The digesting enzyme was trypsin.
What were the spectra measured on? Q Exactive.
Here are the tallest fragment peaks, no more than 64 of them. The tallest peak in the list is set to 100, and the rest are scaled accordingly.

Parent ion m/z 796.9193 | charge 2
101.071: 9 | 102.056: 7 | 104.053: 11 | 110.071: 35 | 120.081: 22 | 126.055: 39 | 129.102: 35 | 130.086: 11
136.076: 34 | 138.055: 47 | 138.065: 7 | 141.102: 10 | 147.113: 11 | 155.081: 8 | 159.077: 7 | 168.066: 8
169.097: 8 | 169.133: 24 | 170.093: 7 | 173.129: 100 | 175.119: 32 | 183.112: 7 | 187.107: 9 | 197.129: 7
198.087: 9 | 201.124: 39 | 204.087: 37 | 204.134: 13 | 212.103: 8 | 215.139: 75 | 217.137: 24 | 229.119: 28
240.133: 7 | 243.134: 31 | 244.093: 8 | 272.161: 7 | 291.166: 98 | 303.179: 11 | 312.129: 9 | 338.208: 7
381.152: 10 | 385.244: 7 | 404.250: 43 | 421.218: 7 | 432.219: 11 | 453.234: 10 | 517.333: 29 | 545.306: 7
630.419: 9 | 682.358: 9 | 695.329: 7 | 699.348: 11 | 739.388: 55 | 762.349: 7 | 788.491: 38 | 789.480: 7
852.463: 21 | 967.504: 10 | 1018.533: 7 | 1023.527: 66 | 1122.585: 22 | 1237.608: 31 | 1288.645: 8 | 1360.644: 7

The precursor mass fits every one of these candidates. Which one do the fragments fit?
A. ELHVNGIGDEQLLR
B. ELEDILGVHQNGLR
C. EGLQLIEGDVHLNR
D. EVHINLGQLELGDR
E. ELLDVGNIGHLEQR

Answer: E

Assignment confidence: confident, 99%
Marked peaks: 101.071 (imm. Q), 102.056 (a1), 110.071 (imm. H), 175.119 (y1), 215.139 (a2), 243.134 (b2), 303.179 (y2), 338.208 (b3-H2O), 432.219 (y3), 453.234 (b4-H2O), 545.306 (y4), 682.358 (y5), 739.388 (y6), 852.463 (y7), 1023.527 (y9), 1122.585 (y10), 1237.608 (y11)